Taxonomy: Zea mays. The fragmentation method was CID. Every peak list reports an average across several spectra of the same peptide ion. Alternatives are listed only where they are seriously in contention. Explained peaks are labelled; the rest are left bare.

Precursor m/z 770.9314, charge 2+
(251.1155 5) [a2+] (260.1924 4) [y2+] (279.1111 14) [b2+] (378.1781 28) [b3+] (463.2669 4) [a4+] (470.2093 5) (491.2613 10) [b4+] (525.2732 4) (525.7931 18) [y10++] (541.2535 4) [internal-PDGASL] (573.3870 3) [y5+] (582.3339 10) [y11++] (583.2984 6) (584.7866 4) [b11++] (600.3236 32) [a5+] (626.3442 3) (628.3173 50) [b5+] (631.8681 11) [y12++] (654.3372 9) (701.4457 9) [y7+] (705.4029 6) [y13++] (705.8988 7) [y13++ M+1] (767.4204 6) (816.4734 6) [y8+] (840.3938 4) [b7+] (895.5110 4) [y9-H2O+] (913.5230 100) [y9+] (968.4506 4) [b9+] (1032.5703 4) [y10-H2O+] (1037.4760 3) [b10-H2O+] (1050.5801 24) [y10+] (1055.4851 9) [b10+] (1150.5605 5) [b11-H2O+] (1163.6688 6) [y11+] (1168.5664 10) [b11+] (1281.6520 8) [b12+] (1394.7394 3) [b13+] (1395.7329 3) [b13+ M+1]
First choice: MFVLHPDGASLLLK (confident, 99%)
PTMs: none
Molecular formula: C72H117N17O18S
Calculated monoisotopic mass: 1539.8483 Da